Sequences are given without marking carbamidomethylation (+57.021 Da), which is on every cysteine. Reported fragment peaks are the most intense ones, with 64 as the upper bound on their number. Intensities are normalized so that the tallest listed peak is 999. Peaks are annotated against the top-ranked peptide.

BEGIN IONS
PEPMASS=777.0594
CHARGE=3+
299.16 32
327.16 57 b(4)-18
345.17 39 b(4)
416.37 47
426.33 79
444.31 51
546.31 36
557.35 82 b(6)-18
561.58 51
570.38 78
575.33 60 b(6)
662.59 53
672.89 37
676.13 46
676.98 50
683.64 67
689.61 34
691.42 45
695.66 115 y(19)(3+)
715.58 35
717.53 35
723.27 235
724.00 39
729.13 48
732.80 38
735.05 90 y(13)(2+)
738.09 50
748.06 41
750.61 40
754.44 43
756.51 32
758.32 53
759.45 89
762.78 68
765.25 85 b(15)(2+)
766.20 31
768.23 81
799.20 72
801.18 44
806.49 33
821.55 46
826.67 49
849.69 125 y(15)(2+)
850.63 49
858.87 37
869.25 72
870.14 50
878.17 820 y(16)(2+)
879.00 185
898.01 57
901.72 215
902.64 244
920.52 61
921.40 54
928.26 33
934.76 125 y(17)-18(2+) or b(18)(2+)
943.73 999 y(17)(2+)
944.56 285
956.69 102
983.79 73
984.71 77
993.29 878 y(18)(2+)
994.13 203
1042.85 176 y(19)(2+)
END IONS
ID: SGTVVMGTQSQSVHEQLVDKAK (prob. 90%)
Molecular formula: C97H165N29O35S | Calculated monoisotopic mass: 2328.1744 Da | Error: -7.7 ppm | Cleavages seen: 7 of 21 | Source protein: Eukaryotic translation initiation factor 3 subunit E (CHLRE_12g498100v5, A8JGK5) | Organism: Chlamydomonas reinhardtii

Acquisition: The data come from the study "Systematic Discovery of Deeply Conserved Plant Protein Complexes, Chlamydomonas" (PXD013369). This one is from Chlamydomonas reinhardtii. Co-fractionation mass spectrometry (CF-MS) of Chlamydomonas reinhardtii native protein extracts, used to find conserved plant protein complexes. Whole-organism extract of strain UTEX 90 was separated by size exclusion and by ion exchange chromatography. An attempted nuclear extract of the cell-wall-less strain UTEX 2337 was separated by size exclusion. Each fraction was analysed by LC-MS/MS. Sample conditions: run type: fraction series; strain: UTEX 2337 (cell wall-less); material: whole cells; extract: nuclear extract (CelLytic PN kit); method: size exclusion fractionation (BioSep-SEC-s4000), Orbitrap Fusion; fraction: 34. Enzyme used for proteolysis: trypsin. MS2 resolution: low (0.5 m/z tolerance).